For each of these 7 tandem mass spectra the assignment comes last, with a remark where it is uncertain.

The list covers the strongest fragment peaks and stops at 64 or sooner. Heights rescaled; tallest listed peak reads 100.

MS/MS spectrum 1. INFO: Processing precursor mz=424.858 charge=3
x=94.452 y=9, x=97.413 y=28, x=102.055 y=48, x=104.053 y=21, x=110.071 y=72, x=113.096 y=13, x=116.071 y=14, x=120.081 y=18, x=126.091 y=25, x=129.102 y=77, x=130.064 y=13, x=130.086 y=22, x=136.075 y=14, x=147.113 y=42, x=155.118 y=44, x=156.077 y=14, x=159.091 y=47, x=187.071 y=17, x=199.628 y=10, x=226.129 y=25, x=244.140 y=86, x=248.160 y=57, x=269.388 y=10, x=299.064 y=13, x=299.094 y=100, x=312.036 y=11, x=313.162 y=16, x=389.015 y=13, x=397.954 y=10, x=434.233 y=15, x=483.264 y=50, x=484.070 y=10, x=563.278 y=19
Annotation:
| m/z | ion |
|---|---|
| 244.140 | b2 |
| 129.102 | y1-H2O |
| 248.160 | y2 |
| 483.264 | b5-H3PO4 |
| 102.055 | imm. E |
| 159.091 | imm. W |
| 147.113 | y1 |
| 226.129 | b2-H2O |
| 130.086 | y1-NH3 |
| 563.278 | y4 |
| 313.162 | b3-H3PO4 |
| 434.233 | y3 |
| 116.071 | y2-NH3++ |
Sequence: RSS[Phospho]LGEEWTK (medium); alternatively RS[Phospho]SLGEEWTK (very low)
Positional isomers that this scan does not fully resolve.

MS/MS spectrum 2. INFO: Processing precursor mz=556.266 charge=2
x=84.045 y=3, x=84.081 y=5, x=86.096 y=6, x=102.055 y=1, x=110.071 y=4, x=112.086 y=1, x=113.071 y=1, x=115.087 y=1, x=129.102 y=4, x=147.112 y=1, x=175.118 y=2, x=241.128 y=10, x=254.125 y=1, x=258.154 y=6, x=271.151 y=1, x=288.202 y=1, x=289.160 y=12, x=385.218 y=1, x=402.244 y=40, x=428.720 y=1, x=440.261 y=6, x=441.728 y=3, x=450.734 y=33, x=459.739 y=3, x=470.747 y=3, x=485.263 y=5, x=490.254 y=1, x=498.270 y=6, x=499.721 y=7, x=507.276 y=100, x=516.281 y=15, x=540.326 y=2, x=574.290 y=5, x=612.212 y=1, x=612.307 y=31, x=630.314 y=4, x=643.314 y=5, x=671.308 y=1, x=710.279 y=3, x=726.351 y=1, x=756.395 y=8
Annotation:
| m/z | ion |
|---|---|
| 507.276 | parent-H3PO4++ |
| 402.244 | y3 |
| 612.307 | b6-H3PO4 |
| 241.128 | b2-NH3 |
| 756.395 | y7-H3PO4 |
| 440.261 | b4-H3PO4 |
| 258.154 | b2 |
| 86.096 | imm. L/I |
| 574.290 | y5 |
| 643.314 | y6-H3PO4 |
| 441.728 | b8-H3PO4++ |
| 710.279 | b6 |
| 112.086 | imm. R-NH3 |
| 288.202 | y2 |
| 726.351 | b7-H3PO4 |
| 271.151 | NR internal |
| 385.218 | y3-NH3 |
Sequence: TRLS[Phospho]GDNRL (high)
Elemental formula: C41H75N16O18P

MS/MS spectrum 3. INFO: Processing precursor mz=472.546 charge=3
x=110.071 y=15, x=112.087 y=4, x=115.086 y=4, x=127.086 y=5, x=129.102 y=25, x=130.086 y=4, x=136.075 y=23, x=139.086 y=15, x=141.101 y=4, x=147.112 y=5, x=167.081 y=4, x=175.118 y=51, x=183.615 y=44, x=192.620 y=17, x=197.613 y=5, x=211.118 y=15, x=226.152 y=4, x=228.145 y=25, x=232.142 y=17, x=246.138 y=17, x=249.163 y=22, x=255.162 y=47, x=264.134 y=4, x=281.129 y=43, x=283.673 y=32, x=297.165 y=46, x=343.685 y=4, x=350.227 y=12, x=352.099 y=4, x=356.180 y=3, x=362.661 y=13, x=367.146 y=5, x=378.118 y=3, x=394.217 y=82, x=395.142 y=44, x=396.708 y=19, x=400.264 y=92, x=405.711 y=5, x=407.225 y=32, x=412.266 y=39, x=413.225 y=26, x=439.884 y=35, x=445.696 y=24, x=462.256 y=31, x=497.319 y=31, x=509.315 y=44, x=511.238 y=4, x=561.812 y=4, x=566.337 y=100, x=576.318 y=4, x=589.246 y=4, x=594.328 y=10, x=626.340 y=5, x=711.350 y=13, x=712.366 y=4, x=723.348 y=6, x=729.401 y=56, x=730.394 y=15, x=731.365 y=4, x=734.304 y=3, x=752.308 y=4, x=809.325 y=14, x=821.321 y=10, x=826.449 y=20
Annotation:
| m/z | ion |
|---|---|
| 566.337 | y5-H3PO4 |
| 400.264 | y3 |
| 394.217 | b4-H3PO4 |
| 729.401 | y6-H3PO4 |
| 175.118 | y1 |
| 297.165 | b3-H3PO4 |
| 395.142 | b3 |
| 439.884 | parent-H3PO4+++ |
| 283.673 | y5-H3PO4++ |
| 462.256 | y8-H3PO4++ |
| 497.319 | y4 |
| 228.145 | b2 |
| 136.075 | imm. Y |
| 249.163 | y4++ |
| 826.449 | y7-H3PO4 |
| 246.138 | b5-H3PO4++ |
| 730.394 | y6-H3PO4 iso1 |
| 211.118 | b2-NH3 |
| 367.146 | a3 |
| 197.613 | b4-H3PO4++ |
| 112.087 | imm. R-NH3 |
| 752.308 | b6 |
| 589.246 | b5 |
| 226.152 | PK internal |
| 378.118 | b3-NH3 |
| 734.304 | b6-H2O |
Sequence: ARS[Phospho]PPYS[Phospho]PPKR (high)
Elemental formula: C56H92N18O21P2

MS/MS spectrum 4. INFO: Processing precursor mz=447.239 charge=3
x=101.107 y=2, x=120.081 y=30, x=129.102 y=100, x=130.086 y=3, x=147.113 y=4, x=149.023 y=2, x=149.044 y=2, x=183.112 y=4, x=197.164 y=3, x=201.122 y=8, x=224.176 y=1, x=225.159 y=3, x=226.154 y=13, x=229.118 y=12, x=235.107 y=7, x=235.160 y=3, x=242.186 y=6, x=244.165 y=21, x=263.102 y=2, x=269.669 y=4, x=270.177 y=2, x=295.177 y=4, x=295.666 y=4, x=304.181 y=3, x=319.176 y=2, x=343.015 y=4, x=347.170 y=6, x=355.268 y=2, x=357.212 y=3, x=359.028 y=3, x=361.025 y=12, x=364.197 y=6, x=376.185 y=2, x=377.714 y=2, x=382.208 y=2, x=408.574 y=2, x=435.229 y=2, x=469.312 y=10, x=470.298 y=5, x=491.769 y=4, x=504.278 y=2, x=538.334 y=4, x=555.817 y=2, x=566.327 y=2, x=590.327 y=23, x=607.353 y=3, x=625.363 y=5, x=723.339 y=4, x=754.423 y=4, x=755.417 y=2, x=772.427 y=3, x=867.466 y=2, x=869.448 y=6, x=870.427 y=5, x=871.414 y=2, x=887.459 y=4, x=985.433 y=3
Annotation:
| m/z | ion |
|---|---|
| 129.102 | y1-H2O |
| 120.081 | imm. F |
| 244.165 | y2 |
| 226.154 | y2-H2O |
| 469.312 | y4 |
| 242.186 | b2 |
| 870.427 | y7 |
| 625.363 | y6-H3PO4 |
| 470.298 | b4 |
| 723.339 | y6 |
| 269.669 | y5-H3PO4++ |
| 147.113 | y1 |
| 538.334 | y5-H3PO4 |
| 887.459 | y8-H3PO4 |
| 985.433 | y8 |
| 357.212 | KLD internal |
| 235.160 | y4++ |
| 772.427 | y7-H3PO4 |
| 130.086 | y1-NH3 |
| 225.159 | b2-NH3 |
| 355.268 | b3 |
| 504.278 | KLDF internal |
| 376.185 | LDF internal |
| 101.107 | imm. K |
| 224.176 | b2-H2O |
Sequence: LKLDFSS[Phospho]PKPK (high)
Elemental formula: C59H99N14O19P

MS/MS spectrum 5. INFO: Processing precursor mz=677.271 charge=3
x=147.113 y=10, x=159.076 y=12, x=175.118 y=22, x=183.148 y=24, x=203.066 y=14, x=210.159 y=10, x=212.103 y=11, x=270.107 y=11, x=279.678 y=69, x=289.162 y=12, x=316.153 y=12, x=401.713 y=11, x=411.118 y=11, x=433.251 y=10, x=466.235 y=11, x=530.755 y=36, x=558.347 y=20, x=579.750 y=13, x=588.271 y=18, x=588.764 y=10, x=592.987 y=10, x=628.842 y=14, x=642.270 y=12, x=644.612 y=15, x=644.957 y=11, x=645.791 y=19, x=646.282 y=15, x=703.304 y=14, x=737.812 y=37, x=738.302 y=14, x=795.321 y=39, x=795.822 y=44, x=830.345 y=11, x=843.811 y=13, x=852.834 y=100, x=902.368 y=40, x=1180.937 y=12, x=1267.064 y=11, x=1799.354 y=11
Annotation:
| m/z | ion |
|---|---|
| 852.834 | y14-H3PO4++ |
| 279.678 | y4++ |
| 795.822 | y13-H3PO4++ iso1 |
| 902.368 | y15-H3PO4++ |
| 795.321 | y13-H3PO4++ |
| 737.812 | y12-H3PO4++ |
| 530.755 | y8++ |
| 175.118 | y1 |
| 558.347 | y4 |
| 645.791 | y10++ |
| 588.271 | y9++ |
| 644.612 | parent-H3PO4+++ |
| 646.282 | y10++ iso1 |
| 738.302 | y12-H3PO4++ iso1 |
| 703.304 | y11++ |
| 579.750 | y9-NH3++ |
| 289.162 | y2 |
| 642.270 | b6-H3PO4 |
| 401.713 | y6++ |
| 466.235 | y7++ |
| 588.764 | y9++ iso1 |
| 210.159 | b2-H2O |
Sequence: KVDDS[Phospho]DDDEEEDIRNR (high)
Elemental formula: C75H121N24O40P

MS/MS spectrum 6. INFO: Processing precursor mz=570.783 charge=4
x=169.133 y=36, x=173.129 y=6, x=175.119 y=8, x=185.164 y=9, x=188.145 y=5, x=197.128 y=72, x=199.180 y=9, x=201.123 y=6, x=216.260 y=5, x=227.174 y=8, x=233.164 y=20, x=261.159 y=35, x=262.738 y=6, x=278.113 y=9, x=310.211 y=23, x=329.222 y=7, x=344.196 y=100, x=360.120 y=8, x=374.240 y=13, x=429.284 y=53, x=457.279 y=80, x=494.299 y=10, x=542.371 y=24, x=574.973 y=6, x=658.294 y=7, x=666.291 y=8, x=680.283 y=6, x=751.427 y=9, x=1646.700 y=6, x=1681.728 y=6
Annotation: nothing assigned
Sequence: not identified

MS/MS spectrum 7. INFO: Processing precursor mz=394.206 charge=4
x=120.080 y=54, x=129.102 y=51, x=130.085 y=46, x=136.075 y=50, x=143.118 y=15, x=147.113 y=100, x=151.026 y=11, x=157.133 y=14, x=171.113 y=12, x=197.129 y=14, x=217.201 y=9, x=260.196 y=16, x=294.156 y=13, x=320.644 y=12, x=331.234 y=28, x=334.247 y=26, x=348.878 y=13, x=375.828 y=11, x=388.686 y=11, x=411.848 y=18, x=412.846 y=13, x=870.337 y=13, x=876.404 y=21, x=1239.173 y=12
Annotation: nothing assigned
Sequence: no reliable match

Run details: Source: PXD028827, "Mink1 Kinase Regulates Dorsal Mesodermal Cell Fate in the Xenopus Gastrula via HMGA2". Organism: Xenopus tropicalis. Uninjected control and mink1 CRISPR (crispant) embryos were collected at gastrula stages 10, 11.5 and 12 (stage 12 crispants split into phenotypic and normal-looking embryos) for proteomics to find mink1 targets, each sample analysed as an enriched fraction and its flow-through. Recorded on LTQ Orbitrap Elite.